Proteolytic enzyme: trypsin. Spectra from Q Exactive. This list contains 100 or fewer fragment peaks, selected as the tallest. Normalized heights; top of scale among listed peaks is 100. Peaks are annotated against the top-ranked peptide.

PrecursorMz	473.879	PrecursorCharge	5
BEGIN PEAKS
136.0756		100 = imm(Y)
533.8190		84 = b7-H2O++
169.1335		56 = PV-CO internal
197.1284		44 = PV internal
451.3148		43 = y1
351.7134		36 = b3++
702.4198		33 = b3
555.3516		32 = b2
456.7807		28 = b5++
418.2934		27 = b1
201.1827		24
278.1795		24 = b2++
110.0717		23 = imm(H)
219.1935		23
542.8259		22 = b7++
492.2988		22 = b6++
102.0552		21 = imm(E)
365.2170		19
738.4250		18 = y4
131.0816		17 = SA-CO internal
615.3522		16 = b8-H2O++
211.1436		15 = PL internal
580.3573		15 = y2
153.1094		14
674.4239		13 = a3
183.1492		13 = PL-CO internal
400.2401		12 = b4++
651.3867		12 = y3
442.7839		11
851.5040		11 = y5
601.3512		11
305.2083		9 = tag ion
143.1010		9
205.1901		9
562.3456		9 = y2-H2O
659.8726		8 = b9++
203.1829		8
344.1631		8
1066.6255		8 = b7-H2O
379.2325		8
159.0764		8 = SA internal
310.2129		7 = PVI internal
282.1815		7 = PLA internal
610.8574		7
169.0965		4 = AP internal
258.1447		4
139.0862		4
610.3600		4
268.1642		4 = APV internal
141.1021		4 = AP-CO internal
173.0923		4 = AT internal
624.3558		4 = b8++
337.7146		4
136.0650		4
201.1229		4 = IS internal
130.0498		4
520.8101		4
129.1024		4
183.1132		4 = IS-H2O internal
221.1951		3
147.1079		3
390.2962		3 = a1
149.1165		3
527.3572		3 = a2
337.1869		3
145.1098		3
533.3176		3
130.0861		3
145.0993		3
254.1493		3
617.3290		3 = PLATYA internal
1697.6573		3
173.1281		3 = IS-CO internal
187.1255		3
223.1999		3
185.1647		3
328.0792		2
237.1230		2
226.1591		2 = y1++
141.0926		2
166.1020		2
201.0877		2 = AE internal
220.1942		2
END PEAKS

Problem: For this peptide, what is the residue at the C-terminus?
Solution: K, lysine.

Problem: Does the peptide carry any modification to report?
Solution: Yes, this peptide has an iTRAQ 8-plex tag on the N-terminus and an iTRAQ 8-plex tag on K16.

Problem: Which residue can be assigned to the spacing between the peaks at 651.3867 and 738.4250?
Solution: The residue matching the gap of 87.0383 is serine (S), residue mass 87.0320.

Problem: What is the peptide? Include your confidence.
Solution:
- [iTRAQ8plex]-IHFPLATYAPVISAEK[iTRAQ8plex] (prob. 0.99)

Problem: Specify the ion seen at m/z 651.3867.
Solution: The signal at m/z 651.3867 corresponds to y3, namely the last 3 residues (AEK), charge 1+.

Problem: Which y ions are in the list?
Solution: y1, y2, y3, y4 and y5.

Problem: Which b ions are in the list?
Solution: b1, b2, b3, b4, b5, b6, b7, b8 and b9.

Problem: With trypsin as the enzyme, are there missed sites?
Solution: No.